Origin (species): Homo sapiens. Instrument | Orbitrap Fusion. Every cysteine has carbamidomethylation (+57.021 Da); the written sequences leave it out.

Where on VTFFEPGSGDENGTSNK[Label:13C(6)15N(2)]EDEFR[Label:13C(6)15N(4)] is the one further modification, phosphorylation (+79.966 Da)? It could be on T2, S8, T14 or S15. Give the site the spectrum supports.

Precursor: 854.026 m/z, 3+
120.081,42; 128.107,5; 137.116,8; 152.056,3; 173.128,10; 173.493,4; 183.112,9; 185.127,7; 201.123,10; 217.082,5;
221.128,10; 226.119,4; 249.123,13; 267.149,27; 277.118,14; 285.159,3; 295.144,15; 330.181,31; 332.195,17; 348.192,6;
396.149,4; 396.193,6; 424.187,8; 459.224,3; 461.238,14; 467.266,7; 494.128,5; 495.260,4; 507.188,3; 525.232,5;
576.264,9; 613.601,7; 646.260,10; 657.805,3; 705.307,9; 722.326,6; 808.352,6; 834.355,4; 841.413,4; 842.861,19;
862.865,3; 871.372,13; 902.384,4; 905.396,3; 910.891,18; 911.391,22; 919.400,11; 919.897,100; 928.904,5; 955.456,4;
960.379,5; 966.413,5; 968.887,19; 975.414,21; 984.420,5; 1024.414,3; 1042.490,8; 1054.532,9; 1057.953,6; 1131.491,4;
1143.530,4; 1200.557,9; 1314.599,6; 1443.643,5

Ion evidence (b2+ at 201.123, b3+ at 348.192 and y17++ at 968.887) fits S8, not T2. y12++ at 722.326, y14++ at 808.352 and y10+ at 1200.557 can be matched with the modification on S8, but not with it on T14. The observation of y14++ at 808.352, y8+ at 1042.490 and y10+ at 1200.557 is consistent with S8 and inconsistent with S15. The residue carrying it is S8: VTFFEPGS[Phospho]GDENGTSNK[Label:13C(6)15N(2)]EDEFR[Label:13C(6)15N(4)].

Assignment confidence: 99%
Assigned peaks:
ion	m/z
Imm-F	120.08
a2+	173.13
b2-H2O+	183.11
y1+	185.13
b2+	201.12
internal TF-CO	221.13
internal TF	249.12
internal FF-CO	267.15
internal FE	277.12
internal FF	295.14
b3-H2O+	330.18
y2+	332.20
b3+	348.19
internal TFF	396.19
internal FFE	424.19
y3+	461.24
a4+	467.27
internal PGS[Phospho]GD	494.13
b4+	495.26
internal TFFE	525.23
y4+	576.26
y11++	657.81
y5+	705.31
y12++	722.33
y14++	808.35
y6+	841.41
y15-H3PO4++	842.86
y16-H3PO4++	871.37
y7+	955.46
y17-NH3++	960.38
y17++	968.89
y8+	1042.49
y19-H3PO4++	1057.95
y20-H3PO4++	1131.49
y9+	1143.53
y10+	1200.56
y11+	1314.60
y12+	1443.64